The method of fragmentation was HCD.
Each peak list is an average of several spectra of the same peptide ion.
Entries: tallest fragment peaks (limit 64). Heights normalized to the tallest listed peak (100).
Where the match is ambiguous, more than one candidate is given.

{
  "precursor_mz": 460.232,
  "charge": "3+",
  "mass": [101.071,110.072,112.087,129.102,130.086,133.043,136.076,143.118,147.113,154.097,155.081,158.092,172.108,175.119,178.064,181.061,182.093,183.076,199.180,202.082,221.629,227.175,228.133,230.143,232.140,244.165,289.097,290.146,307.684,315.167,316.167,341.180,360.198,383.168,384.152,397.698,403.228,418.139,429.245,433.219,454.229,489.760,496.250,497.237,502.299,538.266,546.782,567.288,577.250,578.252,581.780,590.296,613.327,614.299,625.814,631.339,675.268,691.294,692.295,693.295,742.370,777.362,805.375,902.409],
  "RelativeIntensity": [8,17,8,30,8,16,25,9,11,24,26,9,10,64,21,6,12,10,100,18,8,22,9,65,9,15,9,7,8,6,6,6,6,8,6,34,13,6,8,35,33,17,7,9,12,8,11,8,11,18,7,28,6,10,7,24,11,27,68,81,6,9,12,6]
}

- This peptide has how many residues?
  12 residues long.

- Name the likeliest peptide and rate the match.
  {"QASNLAYGDQRR": "99%"}

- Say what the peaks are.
  101.07 = a1 | 112.09 = imm(R-NH3) | 136.08 = imm(Y) | 158.09 = y1-NH3 | 172.11 = a2 | 175.12 = y1 | 182.09 = b2-H2O | 183.08 = b2-NH3 | 202.08 = internal-SN | 221.63 = y3-NH3(2+) | 228.13 = internal-NL | 230.14 = y3(2+) | 315.17 = internal-SNL | 316.17 = y5(2+) | 383.17 = b4-H2O | 384.15 = b4-NH3 | 397.70 = y6(2+) | 433.22 = y7(2+) | 454.23 = p-H2O(3+) | 489.76 = y8(2+) | 496.25 = b5-H2O | 497.24 = b5-NH3 | 538.27 = y9-NH3(2+) | 546.78 = y9(2+) | 567.29 = b6-H2O | 581.78 = y10-NH3(2+) | 590.30 = y10(2+) | 614.30 = y5-NH3 | 625.81 = y11(2+) | 777.36 = y6-NH3 | 805.38 = b8 | 902.41 = b9-H2O

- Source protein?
  High-affinity branched-chain amino acid transport ATP-binding protein LivG (livG, P0A9S7), residues 150 to 161.